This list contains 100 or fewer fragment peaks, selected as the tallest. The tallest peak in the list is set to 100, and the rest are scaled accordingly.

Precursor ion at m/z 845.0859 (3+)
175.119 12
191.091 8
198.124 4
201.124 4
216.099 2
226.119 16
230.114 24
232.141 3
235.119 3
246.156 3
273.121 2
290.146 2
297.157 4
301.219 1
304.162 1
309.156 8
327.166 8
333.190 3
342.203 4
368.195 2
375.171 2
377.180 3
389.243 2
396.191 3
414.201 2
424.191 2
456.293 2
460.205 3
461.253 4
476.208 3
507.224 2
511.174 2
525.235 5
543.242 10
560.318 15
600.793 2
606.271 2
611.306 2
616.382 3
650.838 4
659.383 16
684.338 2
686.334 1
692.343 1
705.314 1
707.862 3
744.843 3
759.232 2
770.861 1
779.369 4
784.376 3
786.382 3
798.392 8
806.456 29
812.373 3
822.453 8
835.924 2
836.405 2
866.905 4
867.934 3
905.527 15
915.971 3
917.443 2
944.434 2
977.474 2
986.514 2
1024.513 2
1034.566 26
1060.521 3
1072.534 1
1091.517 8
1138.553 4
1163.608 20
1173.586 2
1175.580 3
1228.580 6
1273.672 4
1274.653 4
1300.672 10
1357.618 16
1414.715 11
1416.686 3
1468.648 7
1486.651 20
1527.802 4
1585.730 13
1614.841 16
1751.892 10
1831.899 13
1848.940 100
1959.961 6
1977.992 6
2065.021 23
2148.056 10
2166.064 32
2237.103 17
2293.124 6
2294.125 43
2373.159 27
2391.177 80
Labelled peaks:
175.119	y(1) +R
232.141	y(2) +G
333.190	y(3) +T
461.253	y(4) +Q
560.318	y(5) +V
659.383	y(6) +V
806.456	y(7) +F
905.527	y(8) +V
1034.566	y(9) +E
1163.608	y(10) +E
1300.672	y(11) +H
650.838	y(11) 2+
1414.715	y(12) +N
707.862	y(12) 2+
1527.802	y(13) +L
1614.841	y(14) +S
1751.892	y(15) +H
1848.940	y(16) +P
1977.992	y(17) +E
2065.021	y(18) +S
2166.064	y(19) +T
2237.103	y(20) +A
2294.125	y(21) +G
2391.177	y(22) +P
297.157	b(4)
368.195	b(5) +A
867.934	y(15)-NH3 2+
915.971	y(16)-H2O 2+
1959.961	y(17)-H2O
2148.056	y(19)-H2O
1138.553	y(21)-H2O 2+
2373.159	y(22)-H2O
201.124	int(SL)
226.119	int(APG)
230.114	int(QT)
235.119	int(PH)
327.166	int(PGAT)
414.201	int(PGATS)
543.242	int(PGATSE)
Hits: {"AAPGATSEPHSLNHEEVFVVQTGR": 0.99}
Mods: none | Calculated monoisotopic mass: 2532.2357 Da | Explained intensity: 72% | Bonds covered: 22 of 23 | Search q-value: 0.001

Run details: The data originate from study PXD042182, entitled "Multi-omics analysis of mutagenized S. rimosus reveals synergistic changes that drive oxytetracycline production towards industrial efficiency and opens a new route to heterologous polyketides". The material is from Streptomyces rimosus subsp. rimosus. Sample details: material: cells. Cleaved with trypsin. The mass spectrometer used for acquisition was Q Exactive HF. Peaks come from MaxQuant's processed lists, in which most multiply charged fragments are given as 1+.